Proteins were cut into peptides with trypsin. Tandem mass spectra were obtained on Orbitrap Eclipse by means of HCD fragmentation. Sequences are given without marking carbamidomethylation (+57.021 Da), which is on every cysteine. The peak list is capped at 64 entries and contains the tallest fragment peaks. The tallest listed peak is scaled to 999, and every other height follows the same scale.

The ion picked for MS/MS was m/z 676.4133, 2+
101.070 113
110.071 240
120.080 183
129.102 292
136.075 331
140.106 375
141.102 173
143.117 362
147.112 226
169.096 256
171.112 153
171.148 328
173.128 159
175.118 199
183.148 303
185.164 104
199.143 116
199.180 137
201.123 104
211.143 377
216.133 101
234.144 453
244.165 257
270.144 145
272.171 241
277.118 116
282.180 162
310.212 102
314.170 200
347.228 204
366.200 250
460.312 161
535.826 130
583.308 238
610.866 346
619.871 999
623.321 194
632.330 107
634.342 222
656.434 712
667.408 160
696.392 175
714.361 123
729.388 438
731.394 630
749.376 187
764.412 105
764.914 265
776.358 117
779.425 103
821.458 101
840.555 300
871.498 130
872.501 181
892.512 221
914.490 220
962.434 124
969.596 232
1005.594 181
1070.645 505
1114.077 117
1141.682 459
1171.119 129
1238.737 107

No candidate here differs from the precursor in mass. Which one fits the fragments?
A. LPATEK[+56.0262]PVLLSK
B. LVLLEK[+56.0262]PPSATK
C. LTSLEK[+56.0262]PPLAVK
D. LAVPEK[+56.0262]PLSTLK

It is A, LPATEK[+56.0262]PVLLSK.

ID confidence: 90%
Peak identities: y1-H2O at 129.102, PA-CO internal at 141.102, y1 at 147.112, PA internal at 169.096, LS-CO internal at 173.128, a2 at 183.148, LS internal at 201.123, b2 at 211.143, y2-H2O at 216.133, y2 at 234.144, PAT internal at 270.144, b3 at 282.180, PVL internal at 310.212, EK[+56.0262] internal at 314.170, y3 at 347.228, y4 at 460.312, y9^2+ at 535.826, PATEK[+56.0262] internal at 583.308, y11-H2O^2+ at 610.866, y11^2+ at 619.871, y6 at 656.434, prec-H2O^2+ at 667.408, b6 at 696.392, y7 at 840.555, b8 at 892.512, y8 at 969.596, b9 at 1005.594, y9 at 1070.645, y10 at 1141.682, y11 at 1238.737